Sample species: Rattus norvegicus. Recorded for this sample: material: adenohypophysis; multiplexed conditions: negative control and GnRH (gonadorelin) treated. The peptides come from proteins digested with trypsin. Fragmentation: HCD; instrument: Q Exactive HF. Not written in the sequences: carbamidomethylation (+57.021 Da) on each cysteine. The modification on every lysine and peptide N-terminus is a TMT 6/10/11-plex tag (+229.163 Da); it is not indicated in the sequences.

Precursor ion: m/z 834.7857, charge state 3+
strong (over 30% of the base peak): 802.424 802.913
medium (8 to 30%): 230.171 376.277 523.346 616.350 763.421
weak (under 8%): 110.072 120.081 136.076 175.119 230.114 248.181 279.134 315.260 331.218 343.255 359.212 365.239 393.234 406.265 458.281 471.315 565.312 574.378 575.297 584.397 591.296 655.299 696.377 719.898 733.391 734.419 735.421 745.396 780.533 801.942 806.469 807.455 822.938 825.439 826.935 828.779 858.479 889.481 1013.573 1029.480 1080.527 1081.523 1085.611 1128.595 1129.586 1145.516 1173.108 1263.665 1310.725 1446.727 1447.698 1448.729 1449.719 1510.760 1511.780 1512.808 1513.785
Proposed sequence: LDGETIPHFPANQEVLNK with a sodium ion in place of a proton (+21.982 Da) (unlocalised) (0.40)
Observed mass: 2501.335 Da
Assigned peaks:
m/z 110.072: H immonium
m/z 120.081: F immonium
m/z 230.171: cleaved tag
m/z 315.260: a1
m/z 343.255: b1
m/z 376.277: y1
m/z 458.281: b2
m/z 745.396: b5
m/z 822.938: y12++
m/z 825.439: b13++
m/z 828.779: precursor-H2O+++
m/z 858.479: b6